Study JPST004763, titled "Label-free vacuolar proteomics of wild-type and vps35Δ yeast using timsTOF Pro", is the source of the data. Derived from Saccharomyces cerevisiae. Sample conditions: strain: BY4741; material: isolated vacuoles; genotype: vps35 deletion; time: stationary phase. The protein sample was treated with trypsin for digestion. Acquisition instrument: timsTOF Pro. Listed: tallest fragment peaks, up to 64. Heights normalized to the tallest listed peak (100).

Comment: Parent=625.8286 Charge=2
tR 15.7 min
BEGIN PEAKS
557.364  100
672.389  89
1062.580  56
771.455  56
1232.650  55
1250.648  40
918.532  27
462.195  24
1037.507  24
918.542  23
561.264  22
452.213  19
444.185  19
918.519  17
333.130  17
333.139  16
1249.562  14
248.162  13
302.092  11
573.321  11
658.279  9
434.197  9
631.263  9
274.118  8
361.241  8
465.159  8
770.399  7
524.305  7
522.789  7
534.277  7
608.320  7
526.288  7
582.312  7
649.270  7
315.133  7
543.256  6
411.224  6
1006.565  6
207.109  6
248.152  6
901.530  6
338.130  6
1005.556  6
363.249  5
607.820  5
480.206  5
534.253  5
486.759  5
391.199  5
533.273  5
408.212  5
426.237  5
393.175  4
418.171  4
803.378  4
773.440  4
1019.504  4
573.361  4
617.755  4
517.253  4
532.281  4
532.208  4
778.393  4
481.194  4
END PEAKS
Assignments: [(248.162, "y2+"), (361.241, "y3+"), (557.364, "y5+"), (672.389, "y6+"), (771.455, "y7+"), (918.532, "y8+"), (1005.556, "y9+"), (1062.580, "y10+"), (582.312, "y11++"), (333.139, "b4+"), (480.206, "b5+"), (522.789, "y10-H2O++"), (315.133, "b4-H2O+"), (462.195, "b5-H2O+"), (561.264, "b6-H2O+"), (452.213, "a5+"), (1250.648, "precursor+"), (391.199, "internal GSFV"), (393.175, "internal TGSF"), (411.224, "internal VDPV"), (1006.565, "y9+ isotope")]
Interpretation: STGSFVDPVITK (fairly confident)
Mods: none; Mass error: -10.2 ppm; Cleavages seen: 9 of 11; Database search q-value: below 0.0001; Taxon: Saccharomyces cerevisiae; Precursor neutral mass: 1249.643 Da